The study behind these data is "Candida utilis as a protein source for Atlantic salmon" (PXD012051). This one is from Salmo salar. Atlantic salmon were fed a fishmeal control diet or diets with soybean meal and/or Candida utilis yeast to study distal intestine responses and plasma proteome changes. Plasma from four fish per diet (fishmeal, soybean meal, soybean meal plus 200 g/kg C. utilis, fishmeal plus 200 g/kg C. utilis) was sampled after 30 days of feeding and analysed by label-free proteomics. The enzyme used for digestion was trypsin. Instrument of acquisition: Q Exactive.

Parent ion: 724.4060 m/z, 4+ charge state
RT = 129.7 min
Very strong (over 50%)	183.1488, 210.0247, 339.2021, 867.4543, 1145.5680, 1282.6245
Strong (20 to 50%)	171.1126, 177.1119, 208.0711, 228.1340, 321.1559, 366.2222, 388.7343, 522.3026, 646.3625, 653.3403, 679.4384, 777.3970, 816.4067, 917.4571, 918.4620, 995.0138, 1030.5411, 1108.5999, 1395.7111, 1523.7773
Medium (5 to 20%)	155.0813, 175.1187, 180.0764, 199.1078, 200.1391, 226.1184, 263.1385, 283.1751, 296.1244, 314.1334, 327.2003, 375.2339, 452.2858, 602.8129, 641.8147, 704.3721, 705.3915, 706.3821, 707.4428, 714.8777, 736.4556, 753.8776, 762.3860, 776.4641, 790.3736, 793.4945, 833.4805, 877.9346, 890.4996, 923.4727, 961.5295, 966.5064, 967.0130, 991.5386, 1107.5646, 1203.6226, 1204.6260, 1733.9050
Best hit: PIKINLNLGPTPIQIHDLTYMFLSR - 99%
Mods: none
Calculated mass: 2893.5888 Da
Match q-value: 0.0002
Precursor neutral mass: 2893.595 Da
Residues the ladder does not order: P1-N7, P10-T11, P12-I13, L23-S24
Matched peaks:
m/z 155.08: int. GP
m/z 171.11: int. LG
m/z 175.12: y1
m/z 183.15: a2
m/z 199.11: int. PT
m/z 200.14: int. IN-CO
m/z 228.13: int. IN
m/z 339.20: int. PIQ
m/z 375.23: y3
m/z 388.73: b7-NH3(2+)
m/z 452.29: int. PIQI
m/z 522.30: y4
m/z 641.81: y10(2+)
m/z 653.34: y5
m/z 704.37: int. PIQIHD
m/z 753.88: y12-NH3(2+)
m/z 762.39: y12(2+)
m/z 776.46: b7-NH3
m/z 793.49: b7
m/z 816.41: y6
m/z 867.45: y14(2+)
m/z 917.46: y7
m/z 966.51: y16(2+)
m/z 967.01: y16(2+) 13C
m/z 995.01: y17(2+)
m/z 1030.54: y8
m/z 1145.57: y9
m/z 1282.62: y10
m/z 1395.71: y11
m/z 1523.78: y12
m/z 1733.91: y14